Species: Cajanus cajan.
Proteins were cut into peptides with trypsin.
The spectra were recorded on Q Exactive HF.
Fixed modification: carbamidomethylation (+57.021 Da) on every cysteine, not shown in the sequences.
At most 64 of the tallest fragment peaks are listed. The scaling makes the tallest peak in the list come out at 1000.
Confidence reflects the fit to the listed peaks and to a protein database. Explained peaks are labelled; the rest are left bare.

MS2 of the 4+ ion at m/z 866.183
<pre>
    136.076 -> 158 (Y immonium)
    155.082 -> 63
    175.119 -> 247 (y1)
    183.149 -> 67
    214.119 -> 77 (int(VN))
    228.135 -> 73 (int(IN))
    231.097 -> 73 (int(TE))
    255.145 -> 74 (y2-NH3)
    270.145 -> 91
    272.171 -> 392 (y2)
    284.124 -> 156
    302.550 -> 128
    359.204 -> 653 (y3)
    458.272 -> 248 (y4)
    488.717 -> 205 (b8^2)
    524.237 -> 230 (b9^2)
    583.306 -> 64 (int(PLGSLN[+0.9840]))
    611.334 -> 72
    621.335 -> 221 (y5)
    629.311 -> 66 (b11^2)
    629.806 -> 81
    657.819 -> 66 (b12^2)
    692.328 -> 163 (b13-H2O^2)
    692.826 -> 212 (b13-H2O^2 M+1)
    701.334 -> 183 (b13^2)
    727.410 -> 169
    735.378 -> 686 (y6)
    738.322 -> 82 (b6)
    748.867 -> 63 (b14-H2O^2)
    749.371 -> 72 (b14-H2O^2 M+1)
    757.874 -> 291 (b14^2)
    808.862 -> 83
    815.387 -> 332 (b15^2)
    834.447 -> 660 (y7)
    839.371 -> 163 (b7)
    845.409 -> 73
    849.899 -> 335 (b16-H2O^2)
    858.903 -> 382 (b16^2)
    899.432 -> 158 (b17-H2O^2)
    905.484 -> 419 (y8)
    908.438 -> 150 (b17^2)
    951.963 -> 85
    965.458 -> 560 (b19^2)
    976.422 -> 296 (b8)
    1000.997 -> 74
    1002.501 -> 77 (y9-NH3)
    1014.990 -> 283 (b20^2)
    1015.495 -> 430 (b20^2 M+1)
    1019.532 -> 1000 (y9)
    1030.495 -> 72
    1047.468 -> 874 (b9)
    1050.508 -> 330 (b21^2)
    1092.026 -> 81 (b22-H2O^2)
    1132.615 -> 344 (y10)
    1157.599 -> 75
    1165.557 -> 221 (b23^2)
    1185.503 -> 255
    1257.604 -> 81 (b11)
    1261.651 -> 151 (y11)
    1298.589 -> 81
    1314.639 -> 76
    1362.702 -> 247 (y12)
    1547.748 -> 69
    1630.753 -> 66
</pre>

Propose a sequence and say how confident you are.
- RSAEYMTHAPLGSLN[+0.9840]SVGGVATEINAVNYVSPR, 99%